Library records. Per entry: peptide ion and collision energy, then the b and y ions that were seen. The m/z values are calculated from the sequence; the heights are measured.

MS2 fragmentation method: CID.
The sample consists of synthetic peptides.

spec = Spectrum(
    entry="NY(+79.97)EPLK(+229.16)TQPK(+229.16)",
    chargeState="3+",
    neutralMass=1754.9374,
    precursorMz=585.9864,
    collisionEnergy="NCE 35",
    ms2=[
    (237.168, 10, "y(2) 2+"),
    (301.197, 10, "y(3) 2+"),
    (358.080, 90, "b(2)"),
    (376.276, 80, "y(1)"),
    (473.328, 999, "y(2)"),
    (487.122, 180, "b(3)"),
    (527.762, 220, "b(6) 2+"),
    (530.350, 150, "y(5) 2+"),
    (578.286, 100, "b(7) 2+"),
    (601.387, 40, "y(3)"),
    (635.418, 180, "y(7) 2+"),
    (642.315, 979, "b(8) 2+"),
    (690.842, 40, "b(9) 2+"),
    (697.259, 120, "b(5)"),
    (699.940, 120, "y(8) 2+"),
    (702.435, 100, "y(4)"),
    (1054.517, 10, "b(6)")
]
)

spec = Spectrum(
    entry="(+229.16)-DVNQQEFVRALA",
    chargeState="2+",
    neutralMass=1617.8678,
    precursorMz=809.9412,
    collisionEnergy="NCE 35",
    ms2=[
    (345.197, 360, "b(1)"),
    (403.232, 10, "y(7) 2+"),
    (430.277, 80, "y(4)"),
    (444.266, 160, "b(2)"),
    (529.346, 70, "y(5)"),
    (558.308, 130, "b(3)"),
    (588.312, 20, "y(10) 2+"),
    (637.846, 10, "y(11) 2+"),
    (673.357, 769, "b(9) 2+"),
    (676.414, 400, "y(6)"),
    (686.367, 340, "b(4)"),
    (708.875, 519, "b(10) 2+"),
    (765.417, 999, "b(11) 2+"),
    (814.426, 80, "b(5)"),
    (933.515, 130, "y(8)"),
    (943.468, 539, "b(6)"),
    (1061.574, 110, "y(9)"),
    (1090.537, 190, "b(7)"),
    (1175.617, 280, "y(10)"),
    (1189.605, 160, "b(8)"),
    (1274.685, 300, "y(11)"),
    (1416.743, 10, "b(10)")
]
)

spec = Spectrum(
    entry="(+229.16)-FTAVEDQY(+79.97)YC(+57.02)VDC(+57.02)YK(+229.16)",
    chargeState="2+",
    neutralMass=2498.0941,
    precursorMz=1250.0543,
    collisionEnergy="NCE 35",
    ms2=[
    (376.276, 80, "y(1)"),
    (377.239, 90, "b(1)"),
    (478.286, 140, "b(2)"),
    (539.339, 80, "y(2)"),
    (549.323, 250, "b(3)"),
    (648.392, 290, "b(4)"),
    (699.370, 809, "y(3)"),
    (777.434, 300, "b(5)"),
    (804.327, 20, "y(9) 2+"),
    (814.397, 260, "y(4)"),
    (892.461, 999, "b(6)"),
    (913.465, 110, "y(5)"),
    (926.362, 10, "y(11) 2+"),
    (975.896, 20, "y(12) 2+"),
    (1020.520, 160, "b(7)"),
    (1061.939, 579, "y(14) 2+"),
    (1073.496, 230, "y(6)"),
    (1236.559, 140, "y(7)"),
    (1263.550, 80, "b(8)"),
    (1426.613, 140, "b(9)"),
    (1479.589, 110, "y(8)"),
    (1586.644, 60, "b(10)"),
    (1607.647, 100, "y(9)"),
    (1685.712, 100, "b(11)"),
    (1722.674, 270, "y(10)"),
    (1800.739, 370, "b(12)"),
    (1851.717, 90, "y(11)"),
    (1950.785, 80, "y(12)"),
    (1960.770, 30, "b(13)")
]
)

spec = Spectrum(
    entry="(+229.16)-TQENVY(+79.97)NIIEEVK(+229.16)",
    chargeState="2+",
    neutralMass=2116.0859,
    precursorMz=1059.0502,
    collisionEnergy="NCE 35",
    ms2=[
    (331.218, 120, "b(1)"),
    (376.276, 999, "y(1)"),
    (459.276, 150, "b(2)"),
    (475.344, 420, "y(2)"),
    (480.302, 10, "y(6) 2+"),
    (588.319, 380, "b(3)"),
    (604.387, 509, "y(3)"),
    (658.839, 70, "y(8) 2+"),
    (702.362, 340, "b(4)"),
    (708.373, 10, "y(9) 2+"),
    (733.429, 559, "y(4)"),
    (765.394, 30, "y(10) 2+"),
    (801.430, 320, "b(5)"),
    (829.916, 190, "y(11) 2+"),
    (846.513, 549, "y(5)"),
    (893.945, 130, "y(12) 2+"),
    (959.597, 420, "y(6)"),
    (1044.460, 290, "b(6)"),
    (1073.640, 240, "y(7)"),
    (1158.503, 210, "b(7)"),
    (1271.587, 410, "b(8)"),
    (1316.670, 290, "y(8)"),
    (1384.671, 310, "b(9)"),
    (1415.739, 330, "y(9)"),
    (1513.714, 290, "b(10)"),
    (1529.781, 370, "y(10)"),
    (1642.756, 210, "b(11)"),
    (1658.824, 70, "y(11)"),
    (1741.825, 400, "b(12)")
]
)